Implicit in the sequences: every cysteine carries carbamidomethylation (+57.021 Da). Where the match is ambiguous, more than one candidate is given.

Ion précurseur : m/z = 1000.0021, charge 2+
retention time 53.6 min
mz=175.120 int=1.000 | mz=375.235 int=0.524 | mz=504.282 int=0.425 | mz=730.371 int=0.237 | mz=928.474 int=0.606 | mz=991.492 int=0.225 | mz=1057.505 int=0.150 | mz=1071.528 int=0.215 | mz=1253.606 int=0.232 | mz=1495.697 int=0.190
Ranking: {"QMLQDLGREPTPEELSR": 0.90}
Modifications: none; Molecular formula: C83H139N25O30S; Monoisotopic mass: 1997.9840 Da; Precursor error: +2.8 ppm; Precursor neutral mass: 1997.990 Da; Order taken from the database: Q1-R8, P10-T11, P12-E13, L15-S16
Identified fragments:
- 175.120: y1
- 375.235: y3
- 504.282: y4
- 730.371: y6
- 928.474: y8
- 1057.505: y9
- 1071.528: b9
- 1495.697: b13
- 1253.606: y11-NH3
- 991.492: parent-NH3^2

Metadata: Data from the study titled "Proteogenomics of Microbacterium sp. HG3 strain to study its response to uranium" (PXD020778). Organism: Microbacterium sp. The sample: strain: HG3. Enzyme: trypsin. The spectra were recorded on Q Exactive HF.